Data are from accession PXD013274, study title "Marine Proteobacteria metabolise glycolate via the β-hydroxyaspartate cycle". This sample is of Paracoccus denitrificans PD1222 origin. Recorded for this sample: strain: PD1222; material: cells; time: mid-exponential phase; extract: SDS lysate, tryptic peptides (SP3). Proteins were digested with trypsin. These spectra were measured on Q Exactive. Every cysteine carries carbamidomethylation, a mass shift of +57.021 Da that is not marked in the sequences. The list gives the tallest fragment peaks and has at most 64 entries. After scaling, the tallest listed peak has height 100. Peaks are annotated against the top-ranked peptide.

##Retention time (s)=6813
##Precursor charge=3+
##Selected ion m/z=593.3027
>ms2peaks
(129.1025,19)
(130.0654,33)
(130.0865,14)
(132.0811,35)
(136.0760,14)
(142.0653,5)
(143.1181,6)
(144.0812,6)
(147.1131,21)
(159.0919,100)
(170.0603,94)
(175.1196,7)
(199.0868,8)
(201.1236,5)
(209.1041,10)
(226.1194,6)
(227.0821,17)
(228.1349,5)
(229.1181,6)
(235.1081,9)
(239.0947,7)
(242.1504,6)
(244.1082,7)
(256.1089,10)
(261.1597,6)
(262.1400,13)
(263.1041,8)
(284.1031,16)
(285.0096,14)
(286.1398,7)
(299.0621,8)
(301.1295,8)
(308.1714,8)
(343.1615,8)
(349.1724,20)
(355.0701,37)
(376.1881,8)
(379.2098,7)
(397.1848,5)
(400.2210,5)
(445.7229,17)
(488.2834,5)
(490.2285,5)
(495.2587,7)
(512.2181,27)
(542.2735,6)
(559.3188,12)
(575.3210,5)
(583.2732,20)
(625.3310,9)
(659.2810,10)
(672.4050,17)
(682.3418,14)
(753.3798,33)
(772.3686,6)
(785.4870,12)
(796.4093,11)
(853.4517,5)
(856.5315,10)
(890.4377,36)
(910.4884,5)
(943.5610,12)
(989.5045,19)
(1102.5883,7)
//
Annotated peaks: 147.1131 -> y1; 262.1400 -> y2; 349.1724 -> y3; 583.2732 -> y5; 682.3418 -> y6; 753.3798 -> y7; 890.4377 -> y8; 445.7229 -> y8^2; 989.5045 -> y9; 495.2587 -> y9^2; 1102.5883 -> y10; 625.3310 -> y11^2; 796.4093 -> y15^2; 244.1082 -> b2; 301.1295 -> b3; 129.1025 -> y1-H2O; 130.0865 -> y1-NH3; 228.1349 -> int(GGL); 242.1504 -> int(AVA); 286.1398 -> int(GLD); 308.1714 -> int(VHA); 343.1615 -> int(GGLD); 376.1881 -> int(LDF); 379.2098 -> int(HAVA); 136.0760 -> immonium Y; 159.0919 -> immonium W
Sequences that fit:
* WGGLDFLVHAVAYSDK - 99%
Modifications: none | Mass error: +1.5 ppm | Cleavages seen: 13 of 15 | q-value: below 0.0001 | Precursor neutral mass: 1776.886 Da | Order not fixed by the main ion series: L4-D5, A12-Y13